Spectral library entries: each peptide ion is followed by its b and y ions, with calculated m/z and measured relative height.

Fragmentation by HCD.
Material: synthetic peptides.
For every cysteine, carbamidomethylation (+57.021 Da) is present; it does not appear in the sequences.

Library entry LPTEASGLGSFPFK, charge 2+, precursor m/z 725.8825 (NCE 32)
147.113 (29%) "y1"
211.144 (31%) "b2"
294.181 (20%) "y2"
312.192 (13%) "b3"
391.234 (90%) "y3"
441.234 (13%) "b4"
538.302 (21%) "y4"
625.334 (14%) "y5"
656.325 (10%) "b7"
669.340 (100%) "y13²⁺"
682.356 (35%) "y6"
795.440 (15%) "y7"
852.461 (29%) "y8"
939.493 (78%) "y9"
1010.531 (58%) "y10"
1139.573 (45%) "y11"
1157.584 (19%) "b12"
1240.621 (84%) "y12"
1337.674 (14%) "y13"

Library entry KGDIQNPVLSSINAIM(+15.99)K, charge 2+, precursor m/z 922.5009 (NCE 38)
147.113 (30%) "y1"
294.148 (100%) "y2"
301.151 (45%) "b3"
407.232 (25%) "y3"
426.732 (11%) "b8²⁺"
478.269 (20%) "y4"
483.274 (24%) "b9²⁺"
542.293 (41%) "b5"
592.312 (22%) "y5"
656.336 (49%) "b6"
719.388 (29%) "b14²⁺"
792.428 (8%) "y7"
852.457 (52%) "b8"
965.541 (39%) "b9"
1052.573 (11%) "b10"
1139.605 (23%) "b11"
1366.733 (8%) "b13"
1437.770 (8%) "b14"

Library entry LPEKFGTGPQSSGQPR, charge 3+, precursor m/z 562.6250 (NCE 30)
175.119 (2%) "y1"
211.144 (10%) "b2"
272.172 (13%) "y2"
340.187 (3%) "b3"
400.230 (3%) "y3"
428.717 (31%) "y8²⁺"
457.252 (27%) "y4"
464.250 (1%) "b9²⁺"
468.282 (2%) "b4"
528.280 (8%) "b10²⁺"
536.263 (2%) "y11²⁺"
544.284 (47%) "y5"
571.796 (1%) "b11²⁺"
609.797 (3%) "y12²⁺"
631.316 (100%) "y6"
673.844 (21%) "y13²⁺"
738.365 (39%) "y14²⁺"
759.374 (21%) "y7"
773.419 (4%) "b7"
786.892 (80%) "y15²⁺"
830.441 (14%) "b8"
856.427 (9%) "y8"
913.449 (9%) "y9"
1014.496 (3%) "y10"
1055.552 (2%) "b10"
1071.518 (9%) "y11"
1218.586 (8%) "y12"

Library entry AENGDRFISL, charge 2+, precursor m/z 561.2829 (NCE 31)
132.102 (30%) "y1"
201.087 (40%) "b2"
219.134 (72%) "y2"
315.130 (2%) "b3"
395.678 (2%) "b7²⁺"
495.736 (1%) "b9²⁺"
635.388 (7%) "y5"
643.279 (14%) "b6"
750.414 (8%) "y6"
790.348 (42%) "b7"
807.436 (33%) "y7"
903.432 (48%) "b8"
921.479 (100%) "y8"
990.464 (14%) "b9"
1050.521 (4%) "y9"

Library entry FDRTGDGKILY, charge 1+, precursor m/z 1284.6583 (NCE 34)
263.103 (3%) "b2"
419.204 (9%) "b3"
520.251 (2%) "b4"
577.273 (2%) "b5"
593.366 (1%) "y5"
692.300 (100%) "b6"
749.321 (4%) "b7"
877.416 (6%) "b8"
990.500 (4%) "b9"
1022.563 (30%) "y9"
1103.584 (8%) "b10"
1137.590 (1%) "y10"

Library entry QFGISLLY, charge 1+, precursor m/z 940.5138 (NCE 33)
182.081 (4%) "y1"
276.134 (63%) "b2"
295.165 (19%) "y2"
333.156 (100%) "b3"
446.240 (33%) "b4"
533.272 (28%) "b5"
646.356 (25%) "b6"
759.440 (13%) "b7"

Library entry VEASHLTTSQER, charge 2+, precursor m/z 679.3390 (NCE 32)
175.119 (15%) "y1"
229.118 (26%) "b2"
300.155 (9%) "b3"
304.162 (3%) "y2"
432.220 (3%) "y3"
486.249 (41%) "y8²⁺"
519.252 (8%) "y4"
524.246 (17%) "b5"
529.765 (20%) "y9²⁺"
565.283 (33%) "y10²⁺"
620.300 (24%) "y5"
629.805 (18%) "y11²⁺"
637.330 (17%) "b6"
721.348 (100%) "y6"
738.378 (5%) "b7"
834.432 (74%) "y7"
971.490 (29%) "y8"
1054.516 (2%) "b10"
1058.522 (17%) "y9"
1129.560 (20%) "y10"
1183.559 (2%) "b11"
1258.602 (3%) "y11"

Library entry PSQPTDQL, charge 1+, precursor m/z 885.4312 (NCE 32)
185.092 (2%) "b2"
260.160 (7%) "y2"
313.151 (28%) "b3"
375.187 (7%) "y3"
410.203 (5%) "b4"
476.235 (4%) "y4"
511.251 (5%) "b5"
573.288 (100%) "y5"
626.278 (18%) "b6"
701.346 (6%) "y6"
754.337 (6%) "b7"